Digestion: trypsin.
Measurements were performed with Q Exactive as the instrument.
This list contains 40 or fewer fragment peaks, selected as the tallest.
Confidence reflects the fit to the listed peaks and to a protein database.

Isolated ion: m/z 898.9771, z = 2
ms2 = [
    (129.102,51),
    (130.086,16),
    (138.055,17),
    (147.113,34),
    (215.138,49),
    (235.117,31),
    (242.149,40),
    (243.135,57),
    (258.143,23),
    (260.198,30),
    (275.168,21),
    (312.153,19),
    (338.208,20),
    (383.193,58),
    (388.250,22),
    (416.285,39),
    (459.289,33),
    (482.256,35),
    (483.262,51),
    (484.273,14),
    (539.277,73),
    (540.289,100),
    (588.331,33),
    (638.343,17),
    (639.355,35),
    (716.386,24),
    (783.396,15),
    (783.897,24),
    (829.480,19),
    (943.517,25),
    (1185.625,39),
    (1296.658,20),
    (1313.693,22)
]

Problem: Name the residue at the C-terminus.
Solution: Lysine (K)

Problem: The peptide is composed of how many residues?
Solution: 15 residues.

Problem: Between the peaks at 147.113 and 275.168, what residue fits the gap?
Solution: Taking the difference yields 128.055, in agreement with glutamine (Q), residue mass 128.059.

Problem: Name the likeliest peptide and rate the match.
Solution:
  ELLQQNQNLQEALQK | near certain, 99%

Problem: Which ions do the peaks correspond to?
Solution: 129.102 = y1-H2O, 130.086 = y1-NH3, 147.113 = y1, 215.138 = a2, 242.149 = internal LQ, 243.135 = b2, 258.143 = y2-NH3, 275.168 = y2, 338.208 = b3-H2O, 388.250 = y3, 459.289 = y4, 484.273 = b4, 588.331 = y5, 716.386 = y6, 829.480 = y7, 943.517 = y8, 1185.625 = y10, 1296.658 = y11-NH3, 1313.693 = y11

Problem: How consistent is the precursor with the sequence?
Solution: The computed m/z is 898.9787; the error is therefore -1.8 ppm.

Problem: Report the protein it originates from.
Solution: Oxidized low-density lipoprotein receptor 1 (Olr1, O70156), residues 167 to 181.